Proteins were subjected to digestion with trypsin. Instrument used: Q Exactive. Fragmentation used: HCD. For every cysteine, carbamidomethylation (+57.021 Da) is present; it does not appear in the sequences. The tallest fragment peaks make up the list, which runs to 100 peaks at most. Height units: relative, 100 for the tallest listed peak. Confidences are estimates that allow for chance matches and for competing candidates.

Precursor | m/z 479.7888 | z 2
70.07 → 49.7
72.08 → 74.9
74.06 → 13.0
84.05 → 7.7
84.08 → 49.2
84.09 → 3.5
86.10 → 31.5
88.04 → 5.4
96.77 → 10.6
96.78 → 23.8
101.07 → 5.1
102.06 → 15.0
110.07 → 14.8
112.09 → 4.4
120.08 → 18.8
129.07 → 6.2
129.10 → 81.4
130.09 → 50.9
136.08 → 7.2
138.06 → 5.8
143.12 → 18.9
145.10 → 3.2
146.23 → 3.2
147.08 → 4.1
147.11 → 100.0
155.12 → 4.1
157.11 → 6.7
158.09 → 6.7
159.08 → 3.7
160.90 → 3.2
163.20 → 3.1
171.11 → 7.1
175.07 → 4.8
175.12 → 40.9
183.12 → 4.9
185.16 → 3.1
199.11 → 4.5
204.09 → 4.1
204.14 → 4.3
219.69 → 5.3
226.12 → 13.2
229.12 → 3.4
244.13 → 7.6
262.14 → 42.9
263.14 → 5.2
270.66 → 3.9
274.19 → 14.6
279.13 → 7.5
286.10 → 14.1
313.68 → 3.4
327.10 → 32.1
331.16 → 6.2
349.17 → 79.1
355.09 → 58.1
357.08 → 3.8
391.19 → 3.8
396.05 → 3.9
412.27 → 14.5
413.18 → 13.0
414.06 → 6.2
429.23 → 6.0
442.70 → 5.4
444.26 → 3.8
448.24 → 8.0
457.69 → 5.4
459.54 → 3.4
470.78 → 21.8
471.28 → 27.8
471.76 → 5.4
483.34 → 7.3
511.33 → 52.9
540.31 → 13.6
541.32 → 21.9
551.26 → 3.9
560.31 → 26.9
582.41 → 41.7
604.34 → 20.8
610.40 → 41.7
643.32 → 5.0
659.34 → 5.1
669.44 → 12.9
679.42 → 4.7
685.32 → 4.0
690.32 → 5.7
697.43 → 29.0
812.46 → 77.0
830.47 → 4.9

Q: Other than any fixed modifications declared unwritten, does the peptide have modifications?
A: Modifications to report: none.

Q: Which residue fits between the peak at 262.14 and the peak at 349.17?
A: The distance between the peaks is 87.03, which fits the residue mass of serine (S), 87.03.

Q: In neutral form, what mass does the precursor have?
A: The expression (m/z − 1.00728) × 2 evaluates to 957.563 Da.

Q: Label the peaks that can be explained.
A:
y1 147.11
y2 262.14
y3 349.17
y4 448.24
b4 412.27
b5 511.33
b6 610.40
b7 697.43
b8 812.46
y1-H2O 129.10
y1-NH3 130.09
y2-H2O 244.13
y3-H2O 331.16
b7-H2O 679.42
a5 483.34
a6 582.41
a7 669.44
prec-H2O²⁺ 470.78
prec-NH3²⁺ 471.28
imm. V 72.08
imm. K-NH3 84.08
imm. D 88.04
imm. R-NH3 112.09

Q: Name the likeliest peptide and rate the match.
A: RVGVVVSDK (99%)

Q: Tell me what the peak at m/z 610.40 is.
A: The peak at m/z 610.40 is the ion b6, which here means the first 6 residues (RVGVVV), charge 1+.